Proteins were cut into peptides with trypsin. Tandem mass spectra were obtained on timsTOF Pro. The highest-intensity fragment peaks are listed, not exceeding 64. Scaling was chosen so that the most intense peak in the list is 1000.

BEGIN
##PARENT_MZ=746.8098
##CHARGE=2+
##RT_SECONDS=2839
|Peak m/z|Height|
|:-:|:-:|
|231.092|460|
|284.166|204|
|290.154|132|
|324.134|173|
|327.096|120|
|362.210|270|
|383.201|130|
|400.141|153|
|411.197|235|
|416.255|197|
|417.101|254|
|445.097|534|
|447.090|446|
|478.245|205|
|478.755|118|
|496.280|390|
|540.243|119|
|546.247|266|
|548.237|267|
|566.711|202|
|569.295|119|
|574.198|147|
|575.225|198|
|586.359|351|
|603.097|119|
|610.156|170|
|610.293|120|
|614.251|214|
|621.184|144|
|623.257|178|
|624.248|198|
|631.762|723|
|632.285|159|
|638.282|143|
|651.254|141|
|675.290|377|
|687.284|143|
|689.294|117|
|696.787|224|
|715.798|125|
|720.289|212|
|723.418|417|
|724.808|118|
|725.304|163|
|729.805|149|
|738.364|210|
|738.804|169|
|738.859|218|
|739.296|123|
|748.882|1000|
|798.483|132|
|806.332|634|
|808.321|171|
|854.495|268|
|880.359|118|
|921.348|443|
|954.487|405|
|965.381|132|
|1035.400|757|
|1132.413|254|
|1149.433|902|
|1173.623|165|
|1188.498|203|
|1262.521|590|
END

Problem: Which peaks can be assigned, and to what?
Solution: [(284.17, "y2 +HK"), (546.25, "y4 +MM"), (675.29, "y5 +E"), (806.33, "y6 +M"), (921.35, "y7 +D"), (1035.40, "y8 +N"), (1149.43, "y9 +N"), (575.23, "y9^2+"), (1262.52, "y10 +L"), (631.76, "y10^2+"), (231.09, "b2 +TE"), (687.28, "b6"), (1132.41, "y9-NH3"), (566.71, "y9-NH3^2+"), (623.26, "y10-NH3^2+"), (400.14, "int MMH")]

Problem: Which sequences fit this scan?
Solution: TELNNDMEMMHK (confidence 99%)

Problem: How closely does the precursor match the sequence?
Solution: Calculated m/z: 746.8151; error: -7.1 ppm.